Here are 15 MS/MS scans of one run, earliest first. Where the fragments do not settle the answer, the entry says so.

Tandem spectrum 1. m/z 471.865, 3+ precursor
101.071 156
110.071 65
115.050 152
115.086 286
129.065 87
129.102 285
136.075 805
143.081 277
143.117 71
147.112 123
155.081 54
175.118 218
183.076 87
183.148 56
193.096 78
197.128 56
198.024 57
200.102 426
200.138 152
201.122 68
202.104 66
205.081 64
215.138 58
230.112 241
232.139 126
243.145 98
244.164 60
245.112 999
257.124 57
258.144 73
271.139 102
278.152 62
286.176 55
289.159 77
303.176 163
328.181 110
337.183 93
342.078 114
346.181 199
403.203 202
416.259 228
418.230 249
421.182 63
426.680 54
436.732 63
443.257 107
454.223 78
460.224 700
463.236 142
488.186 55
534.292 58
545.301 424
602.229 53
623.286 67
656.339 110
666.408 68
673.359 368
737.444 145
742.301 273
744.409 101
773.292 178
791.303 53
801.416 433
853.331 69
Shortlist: {"[+57.0215]-GGGGGYGGGGGYGGGGGR": "speculative, 30%"}
Measured neutral mass: 1412.573 Da
Annotation: b1 115.050 | imm. Y 136.075 | y1 175.118 | y5++ 202.104 | y2 232.139 | y3 289.159 | y4 346.181 | y5 403.203 | y6 460.224 | b6-H2O 488.186 | b8-H2O 602.229 | y7 623.286 | b11-H2O 773.292 | b11 791.303

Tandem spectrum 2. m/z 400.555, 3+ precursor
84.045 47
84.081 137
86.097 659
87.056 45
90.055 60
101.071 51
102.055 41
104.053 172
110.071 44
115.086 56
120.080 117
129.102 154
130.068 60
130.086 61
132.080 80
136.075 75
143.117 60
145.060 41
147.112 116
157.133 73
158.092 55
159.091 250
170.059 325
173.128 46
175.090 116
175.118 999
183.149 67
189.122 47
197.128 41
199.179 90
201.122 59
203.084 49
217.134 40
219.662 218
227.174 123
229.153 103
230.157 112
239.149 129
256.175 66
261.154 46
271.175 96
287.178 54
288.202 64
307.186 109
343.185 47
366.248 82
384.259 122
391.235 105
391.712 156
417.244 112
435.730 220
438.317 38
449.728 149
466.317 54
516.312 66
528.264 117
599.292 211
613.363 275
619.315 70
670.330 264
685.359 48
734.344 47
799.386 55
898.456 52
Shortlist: unidentified
Measured neutral mass: 1198.643 Da

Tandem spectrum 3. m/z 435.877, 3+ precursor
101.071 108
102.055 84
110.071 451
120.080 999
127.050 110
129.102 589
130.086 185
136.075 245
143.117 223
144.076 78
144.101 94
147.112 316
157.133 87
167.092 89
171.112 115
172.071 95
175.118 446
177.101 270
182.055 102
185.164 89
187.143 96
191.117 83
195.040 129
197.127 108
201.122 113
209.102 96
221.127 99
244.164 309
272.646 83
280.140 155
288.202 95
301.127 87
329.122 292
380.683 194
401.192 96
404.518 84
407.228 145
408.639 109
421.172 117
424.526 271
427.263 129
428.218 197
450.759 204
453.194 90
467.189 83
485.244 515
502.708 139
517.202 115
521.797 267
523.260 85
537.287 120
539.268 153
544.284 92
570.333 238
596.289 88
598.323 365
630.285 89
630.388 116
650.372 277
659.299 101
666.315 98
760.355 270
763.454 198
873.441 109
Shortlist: {"NGGGFLTDHYPK": "firm, 99%"}
Elemental formula: C59H84N16O18; Measured neutral mass: 1304.609 Da; Order not shown by the fragments: G4-F5, T7-D8
Annotation: imm. H 110.071 | imm. F 120.080 | y1-H2O 129.102 | y1-NH3 130.086 | imm. Y 136.075 | a2 144.076 | y1 147.112 | b2 172.071 | y2 244.164 | y4++ 272.646 | y6++ 380.683 | y3 407.228 | y7-H2O++ 428.218 | int TDHY 517.202 | y9++ 539.268 | y4 544.284 | y11++ 596.289 | b7-NH3 630.285 | y6 760.355 | y7 873.441

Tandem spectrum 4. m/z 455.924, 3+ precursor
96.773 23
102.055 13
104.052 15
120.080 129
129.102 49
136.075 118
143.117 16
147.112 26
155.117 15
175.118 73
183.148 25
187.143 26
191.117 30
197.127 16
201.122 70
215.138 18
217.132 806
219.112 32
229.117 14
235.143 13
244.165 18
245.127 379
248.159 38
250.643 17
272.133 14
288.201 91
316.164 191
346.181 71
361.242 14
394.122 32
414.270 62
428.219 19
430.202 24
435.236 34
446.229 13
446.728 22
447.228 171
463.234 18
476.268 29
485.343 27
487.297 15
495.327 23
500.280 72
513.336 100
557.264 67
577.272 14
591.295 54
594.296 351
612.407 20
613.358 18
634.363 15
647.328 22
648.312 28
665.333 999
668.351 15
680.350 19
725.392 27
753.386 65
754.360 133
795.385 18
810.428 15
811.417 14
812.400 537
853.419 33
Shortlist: {"KATLVVYDDLTK": "good, 90%"}
Elemental formula: C62H104N14O20; Measured neutral mass: 1364.750 Da; Order not shown by the fragments: K1-L4
Annotation: y1-H2O 129.102 | imm. Y 136.075 | y1 147.112 | y2 248.159 | y3 361.242 | b4 414.270 | y4 476.268 | a5 485.343 | b5-H2O 495.327 | b5 513.336 | y5 591.295 | b6 612.407 | y6 754.360 | y7 853.419

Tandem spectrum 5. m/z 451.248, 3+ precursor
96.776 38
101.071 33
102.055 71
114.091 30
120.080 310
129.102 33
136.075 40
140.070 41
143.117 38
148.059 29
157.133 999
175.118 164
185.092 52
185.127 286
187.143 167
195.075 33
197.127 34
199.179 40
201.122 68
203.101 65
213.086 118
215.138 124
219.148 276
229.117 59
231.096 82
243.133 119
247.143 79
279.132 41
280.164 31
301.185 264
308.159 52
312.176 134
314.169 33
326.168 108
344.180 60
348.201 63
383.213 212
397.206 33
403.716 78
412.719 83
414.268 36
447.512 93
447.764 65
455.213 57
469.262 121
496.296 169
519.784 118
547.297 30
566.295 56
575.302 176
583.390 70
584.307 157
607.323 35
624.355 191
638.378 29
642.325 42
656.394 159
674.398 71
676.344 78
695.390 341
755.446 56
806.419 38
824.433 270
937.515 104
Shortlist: no reliable match
Measured neutral mass: 1350.722 Da

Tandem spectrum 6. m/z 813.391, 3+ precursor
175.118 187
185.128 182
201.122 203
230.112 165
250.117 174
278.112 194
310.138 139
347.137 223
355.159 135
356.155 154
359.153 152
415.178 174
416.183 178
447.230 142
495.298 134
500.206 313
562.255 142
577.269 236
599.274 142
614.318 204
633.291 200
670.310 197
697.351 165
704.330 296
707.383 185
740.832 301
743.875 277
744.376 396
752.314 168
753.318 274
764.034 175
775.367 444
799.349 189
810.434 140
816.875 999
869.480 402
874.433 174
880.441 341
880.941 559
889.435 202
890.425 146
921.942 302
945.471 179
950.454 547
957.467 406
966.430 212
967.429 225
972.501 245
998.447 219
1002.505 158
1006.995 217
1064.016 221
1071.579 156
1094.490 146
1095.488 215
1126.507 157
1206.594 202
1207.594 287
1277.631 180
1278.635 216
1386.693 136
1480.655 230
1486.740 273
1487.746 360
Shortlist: no confident match
Measured neutral mass: 2437.151 Da

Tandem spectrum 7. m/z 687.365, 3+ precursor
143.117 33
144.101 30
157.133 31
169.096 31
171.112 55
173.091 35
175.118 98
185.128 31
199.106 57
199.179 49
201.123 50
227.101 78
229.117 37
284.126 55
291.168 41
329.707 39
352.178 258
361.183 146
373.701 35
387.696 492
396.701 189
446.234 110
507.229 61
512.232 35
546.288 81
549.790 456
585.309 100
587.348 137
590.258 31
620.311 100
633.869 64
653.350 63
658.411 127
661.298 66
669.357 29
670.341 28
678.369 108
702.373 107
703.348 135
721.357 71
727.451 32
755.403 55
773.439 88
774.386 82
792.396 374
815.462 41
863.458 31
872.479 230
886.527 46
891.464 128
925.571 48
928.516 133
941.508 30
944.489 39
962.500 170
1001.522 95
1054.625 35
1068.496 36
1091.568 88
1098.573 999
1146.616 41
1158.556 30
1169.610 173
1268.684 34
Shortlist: {"GHGSPAITAVAPEGLDAEVLR": "firm, 99%"}
Elemental formula: C89H146N26O30; Measured neutral mass: 2059.073 Da; Order not shown by the fragments: G1-A6, A17-L20
Annotation: int AV-CO 143.117 | int AI-CO 157.133 | int PA 169.096 | int AV 171.112 | int TA 173.091 | y1 175.118 | int AI 185.128 | int PE-CO 199.106 | int LD-CO 201.123 | int PE 227.101 | int LD 229.117 | b8-H2O++ 352.178 | b8++ 361.183 | b9-H2O++ 387.696 | b9++ 396.701 | b10++ 446.234 | b6 507.229 | int PEGLD 512.232 | y10++ 549.790 | y11++ 585.309 | y5 587.348 | b7 620.311 | y6 702.373 | b8-H2O 703.348 | b8 721.357 | b9-H2O 774.386 | b9 792.396 | y7 815.462 | y8 872.479 | b10 891.464 | b11-H2O 944.489 | b11 962.500 | y9 1001.522 | y10 1098.573 | y11 1169.610 | y12 1268.684

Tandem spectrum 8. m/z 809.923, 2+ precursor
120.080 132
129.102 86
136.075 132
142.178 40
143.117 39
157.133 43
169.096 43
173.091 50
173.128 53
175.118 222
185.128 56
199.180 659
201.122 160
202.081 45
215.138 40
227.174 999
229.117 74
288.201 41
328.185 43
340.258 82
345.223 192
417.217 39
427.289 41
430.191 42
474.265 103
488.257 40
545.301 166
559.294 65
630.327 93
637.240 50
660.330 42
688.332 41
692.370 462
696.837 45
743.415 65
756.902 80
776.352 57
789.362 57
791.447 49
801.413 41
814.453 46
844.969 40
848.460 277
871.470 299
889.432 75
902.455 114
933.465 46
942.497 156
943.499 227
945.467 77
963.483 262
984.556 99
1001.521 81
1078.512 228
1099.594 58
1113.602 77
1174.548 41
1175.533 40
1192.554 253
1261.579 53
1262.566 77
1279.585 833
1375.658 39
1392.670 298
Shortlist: no reliable match
Measured neutral mass: 1617.831 Da

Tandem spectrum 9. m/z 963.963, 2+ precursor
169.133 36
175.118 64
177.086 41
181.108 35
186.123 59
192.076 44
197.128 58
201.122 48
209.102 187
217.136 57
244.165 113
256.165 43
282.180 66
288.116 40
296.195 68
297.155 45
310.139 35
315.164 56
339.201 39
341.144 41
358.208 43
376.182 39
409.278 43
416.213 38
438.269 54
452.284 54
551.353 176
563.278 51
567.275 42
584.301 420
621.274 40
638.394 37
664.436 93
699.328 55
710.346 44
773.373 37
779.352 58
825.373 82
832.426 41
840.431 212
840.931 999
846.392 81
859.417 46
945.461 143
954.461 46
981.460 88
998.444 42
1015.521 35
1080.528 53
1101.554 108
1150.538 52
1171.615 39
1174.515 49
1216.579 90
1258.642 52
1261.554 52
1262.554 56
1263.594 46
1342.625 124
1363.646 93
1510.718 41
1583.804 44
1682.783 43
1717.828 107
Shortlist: unassigned
Measured neutral mass: 1925.911 Da

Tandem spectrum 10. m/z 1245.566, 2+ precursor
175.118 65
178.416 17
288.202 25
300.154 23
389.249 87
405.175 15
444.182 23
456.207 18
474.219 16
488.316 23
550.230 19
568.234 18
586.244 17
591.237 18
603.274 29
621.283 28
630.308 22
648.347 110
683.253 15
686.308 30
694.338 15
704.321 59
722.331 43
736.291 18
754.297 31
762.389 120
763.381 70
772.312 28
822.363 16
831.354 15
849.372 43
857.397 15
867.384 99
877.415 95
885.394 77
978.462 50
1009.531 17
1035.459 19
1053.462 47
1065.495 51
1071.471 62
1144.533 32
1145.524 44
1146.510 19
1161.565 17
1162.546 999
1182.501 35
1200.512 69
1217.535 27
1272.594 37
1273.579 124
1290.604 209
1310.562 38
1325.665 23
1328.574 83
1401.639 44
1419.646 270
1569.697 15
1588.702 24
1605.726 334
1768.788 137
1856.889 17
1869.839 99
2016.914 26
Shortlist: {"LADSSFTYWEQPSTN[+0.9840]NC[+57.0215]VTIR": "fair, 80%", "LADSSFTYWEQPSTNN[+0.9840]C[+57.0215]VTIR": "speculative, 15%"}
The peaks do not settle the modification site.
Measured neutral mass: 2489.117 Da
Annotation for the leading candidate: y1 175.118 | y2 288.202 | b3 300.154 | y3 389.249 | int WEQ 444.182 | b5-H2O 456.207 | b5 474.219 | y4 488.316 | b6-H2O 603.274 | b6 621.283 | y5 648.347 | a7 694.338 | b7-H2O 704.321 | b7 722.331 | y6 762.389 | a8 857.397 | b8-H2O 867.384 | y7 877.415 | b8 885.394 | y8 978.462 | b9-H2O 1053.462 | y9 1065.495 | b9 1071.471 | y10-H2O 1144.533 | y10-NH3 1145.524 | y10 1162.546 | b10-H2O 1182.501 | b10 1200.512 | y11-H2O 1272.594 | y11-NH3 1273.579 | y11 1290.604 | b11-H2O 1310.562 | b11 1328.574 | y12-H2O 1401.639 | y12 1419.646 | y13-NH3 1588.702 | y13 1605.726 | y14 1768.788 | y15 1869.839 | y16 2016.914

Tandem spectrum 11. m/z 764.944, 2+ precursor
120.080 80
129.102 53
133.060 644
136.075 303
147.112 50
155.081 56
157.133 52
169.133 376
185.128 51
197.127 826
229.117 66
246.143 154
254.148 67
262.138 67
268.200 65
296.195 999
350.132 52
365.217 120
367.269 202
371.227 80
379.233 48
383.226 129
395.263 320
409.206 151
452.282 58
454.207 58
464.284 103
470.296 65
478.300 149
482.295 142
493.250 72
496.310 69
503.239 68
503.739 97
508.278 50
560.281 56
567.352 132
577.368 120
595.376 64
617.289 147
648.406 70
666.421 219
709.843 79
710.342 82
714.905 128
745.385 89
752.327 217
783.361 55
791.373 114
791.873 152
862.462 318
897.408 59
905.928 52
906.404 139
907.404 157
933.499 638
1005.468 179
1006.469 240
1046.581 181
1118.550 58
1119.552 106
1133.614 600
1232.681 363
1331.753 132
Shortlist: {"VPVVSIAVPGSVFEK selected as M+1": "firm, 99%"}
Elemental formula: C72H118N16O20; Measured neutral mass: 1527.873 Da (M+1 peak); Order not shown by the fragments: V8-E14
Annotation: imm. F 120.080 | y1-H2O 129.102 | y1 147.112 | int PG 155.081 | int IA-CO 157.133 | a2 169.133 | int IA 185.128 | b2 197.127 | int VPG 254.148 | a3 268.200 | b3 296.195 | a4 367.269 | int VSIA 371.227 | int PVVS 383.226 | b4 395.263 | b5-H2O 464.284 | b5 482.295 | int PVVSI 496.310 | b6-H2O 577.368 | b6 595.376 | int PGSVFE 617.289 | b7-H2O 648.406 | b7 666.421 | y14++ 714.905 | y7-H2O 745.385 | y8 862.462 | y9 933.499 | y10 1046.581 | y11 1133.614 | y12 1232.681 | y13 1331.753

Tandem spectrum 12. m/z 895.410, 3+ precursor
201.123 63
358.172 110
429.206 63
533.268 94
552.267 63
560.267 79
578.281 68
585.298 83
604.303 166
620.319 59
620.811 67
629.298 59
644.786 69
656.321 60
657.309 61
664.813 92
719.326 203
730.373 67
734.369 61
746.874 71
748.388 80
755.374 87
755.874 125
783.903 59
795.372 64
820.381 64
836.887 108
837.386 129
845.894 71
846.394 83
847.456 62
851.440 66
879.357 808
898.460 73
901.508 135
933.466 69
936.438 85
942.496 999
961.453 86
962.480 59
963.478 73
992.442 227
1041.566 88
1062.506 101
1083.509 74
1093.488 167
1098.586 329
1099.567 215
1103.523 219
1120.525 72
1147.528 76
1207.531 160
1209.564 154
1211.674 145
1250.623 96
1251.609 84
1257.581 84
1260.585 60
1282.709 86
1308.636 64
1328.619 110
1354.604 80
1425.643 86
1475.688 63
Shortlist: {"FGPAELDEHFLAFNTIC[+57.0215]DATQER selected as M+3": "good, 90%"}
Elemental formula: C118H173N31O39S; Measured neutral mass: 2683.208 Da (M+3 peak); Order not shown by the fragments: F1-L11, T20-R23
Annotation: y4 533.268 | y5 604.303 | y6 719.326 | b15-NH3++ 836.887 | b15-NH3++ isotope 837.386 | y7 879.357 | y8 992.442 | y9 1093.488 | y10 1207.531 | y11 1354.604 | y12 1425.643

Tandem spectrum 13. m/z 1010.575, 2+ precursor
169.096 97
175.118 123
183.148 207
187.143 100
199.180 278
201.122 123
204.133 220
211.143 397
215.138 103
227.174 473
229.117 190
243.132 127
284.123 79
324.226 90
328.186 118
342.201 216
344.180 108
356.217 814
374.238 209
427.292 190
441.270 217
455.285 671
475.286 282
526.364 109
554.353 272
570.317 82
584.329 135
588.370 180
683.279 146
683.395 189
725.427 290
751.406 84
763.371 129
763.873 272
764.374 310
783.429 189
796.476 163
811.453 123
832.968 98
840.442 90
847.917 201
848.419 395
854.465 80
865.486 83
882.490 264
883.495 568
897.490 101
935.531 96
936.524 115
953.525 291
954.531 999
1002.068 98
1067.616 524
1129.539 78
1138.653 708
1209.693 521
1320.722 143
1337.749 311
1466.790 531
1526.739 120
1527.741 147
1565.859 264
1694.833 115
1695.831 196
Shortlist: {"LLEVVEQAAIASAHLTGLGK": "firm, 99%"}
Elemental formula: C90H154N24O28; Measured neutral mass: 2019.135 Da; Order not shown by the fragments: S12-A13, G17-L18, G19-K20
Annotation: int LT-CO 187.143 | a2 199.180 | int EV-CO 201.122 | y2 204.133 | int LT 215.138 | b2 227.174 | int EV 229.117 | int LE 243.132 | int EVV 328.186 | int LEV 342.201 | b3 356.217 | y4 374.238 | a4 427.292 | int LEVV 441.270 | b4 455.285 | y5 475.286 | b5 554.353 | y6 588.370 | b6 683.395 | y7 725.427 | y16++ 783.429 | b7 811.453 | y17++ 832.968 | y9-H2O 865.486 | b8 882.490 | y9 883.495 | y18++ 897.490 | y10-H2O 936.524 | b9 953.525 | y10 954.531 | precursor-NH3++ 1002.068 | y11 1067.616 | y12 1138.653 | y13 1209.693 | y14-NH3 1320.722 | y14 1337.749 | y15 1466.790 | y16 1565.859

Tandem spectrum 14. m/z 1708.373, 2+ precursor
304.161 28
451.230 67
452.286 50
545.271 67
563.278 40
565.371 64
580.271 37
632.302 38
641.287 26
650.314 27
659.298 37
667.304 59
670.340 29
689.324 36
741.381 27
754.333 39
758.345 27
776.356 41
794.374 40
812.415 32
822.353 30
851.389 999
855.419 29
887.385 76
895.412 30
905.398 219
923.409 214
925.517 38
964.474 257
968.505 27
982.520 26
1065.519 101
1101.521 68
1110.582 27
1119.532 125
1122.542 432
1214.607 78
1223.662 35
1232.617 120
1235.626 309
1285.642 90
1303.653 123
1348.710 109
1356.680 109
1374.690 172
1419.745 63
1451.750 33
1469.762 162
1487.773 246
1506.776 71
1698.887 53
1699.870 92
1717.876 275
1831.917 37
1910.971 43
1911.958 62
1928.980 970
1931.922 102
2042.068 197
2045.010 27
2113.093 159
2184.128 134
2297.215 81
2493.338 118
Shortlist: unassigned
Measured neutral mass: 3414.731 Da

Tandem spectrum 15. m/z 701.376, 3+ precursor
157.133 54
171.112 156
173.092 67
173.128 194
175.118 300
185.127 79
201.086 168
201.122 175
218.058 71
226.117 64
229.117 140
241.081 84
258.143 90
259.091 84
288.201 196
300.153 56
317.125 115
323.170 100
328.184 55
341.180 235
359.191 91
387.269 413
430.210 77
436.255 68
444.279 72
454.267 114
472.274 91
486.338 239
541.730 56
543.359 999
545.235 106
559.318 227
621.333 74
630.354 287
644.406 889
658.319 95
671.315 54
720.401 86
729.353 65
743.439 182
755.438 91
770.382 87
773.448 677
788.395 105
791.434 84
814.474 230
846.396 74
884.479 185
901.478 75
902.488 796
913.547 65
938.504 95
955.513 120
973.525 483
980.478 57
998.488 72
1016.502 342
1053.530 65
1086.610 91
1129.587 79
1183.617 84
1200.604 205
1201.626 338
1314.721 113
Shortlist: {"GISTVGC[+57.0215]LLDLAEETGVVVR[+14.0157]": "tentative, 50%"}
Measured neutral mass: 2101.106 Da
Annotation: int LA-CO 157.133 | b2 171.112 | int AE-CO 173.092 | int IS-CO 173.128 | int LA 185.127 | int AE 201.086 | int IS 201.122 | int GC[+57.0215] 218.058 | int LD 229.117 | int EE-H2O 241.081 | b3 258.143 | int EE 259.091 | y2 288.201 | int DLA 300.153 | int VGC[+57.0215] 317.125 | b4-H2O 341.180 | b4 359.191 | y3 387.269 | int VGC[+57.0215]L 430.210 | y4 486.338 | y5 543.359 | y6 644.406 | y7-H2O 755.438 | b8-H2O 770.382 | y7 773.448 | b8 788.395 | y8-H2O 884.479 | b9 901.478 | y8 902.488 | y9-H2O 955.513 | y9 973.525 | b10-H2O 998.488 | b10 1016.502 | y10 1086.610 | b11 1129.587 | y11-H2O 1183.617 | y11 1201.626 | y12 1314.721

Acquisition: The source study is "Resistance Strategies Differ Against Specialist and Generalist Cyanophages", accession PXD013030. Recorded for this sample: organism: Synechococcus; treatment: cyanophage infection. Proteins were proteolysed with trypsin. Fragmentation was carried out by HCD, with Q Exactive as the instrument.